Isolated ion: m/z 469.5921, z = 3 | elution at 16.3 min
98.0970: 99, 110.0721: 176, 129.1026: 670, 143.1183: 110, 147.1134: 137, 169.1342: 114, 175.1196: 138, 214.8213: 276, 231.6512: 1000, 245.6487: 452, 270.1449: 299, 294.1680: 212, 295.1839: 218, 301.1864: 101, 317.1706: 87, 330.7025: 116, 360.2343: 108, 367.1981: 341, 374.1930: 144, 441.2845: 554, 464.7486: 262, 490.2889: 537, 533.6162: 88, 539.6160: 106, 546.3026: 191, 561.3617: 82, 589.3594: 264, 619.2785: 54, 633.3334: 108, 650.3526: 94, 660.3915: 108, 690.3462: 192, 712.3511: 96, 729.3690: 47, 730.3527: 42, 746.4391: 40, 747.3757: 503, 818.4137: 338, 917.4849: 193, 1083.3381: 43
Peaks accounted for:
m/z 147.1134: y1
m/z 360.2343: y3
m/z 546.3026: y5
m/z 633.3334: y6
m/z 317.1706: y6++
m/z 690.3462: y7
m/z 747.3757: y8
m/z 374.1930: y8++
m/z 818.4137: y9
m/z 917.4849: y10
m/z 294.1680: b2
m/z 490.2889: b4
m/z 245.6487: b4++
m/z 589.3594: b5
m/z 295.1839: b5++
m/z 660.3915: b6
m/z 330.7025: b6++
m/z 129.1026: y1-H2O
m/z 729.3690: y8-H2O
m/z 730.3527: y8-NH3
m/z 561.3617: a5
m/z 110.0721: imm. H
Top candidate: RHPVVAGGSGEGRK (99%)
Modified residues: none; Chemical formula: C58H99N23O18; Precursor mass error: +0.4 ppm; Explained intensity: 56%; Bonds covered: 9 of 13; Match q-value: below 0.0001; Source protein: La-related protein 1 (Larp1, Q6ZQ58); Organism: Mus musculus

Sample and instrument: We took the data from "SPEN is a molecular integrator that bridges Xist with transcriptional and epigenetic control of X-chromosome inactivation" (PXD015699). Sample from Mus musculus. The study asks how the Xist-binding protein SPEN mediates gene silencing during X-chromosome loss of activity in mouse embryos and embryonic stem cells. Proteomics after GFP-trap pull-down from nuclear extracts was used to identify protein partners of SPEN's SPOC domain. Conditions of this sample: material: nuclear extract; extract: GFP-trap immunoprecipitate. Proteins were digested with trypsin. Instrument and fragmentation method: Q Exactive HF-X, HCD.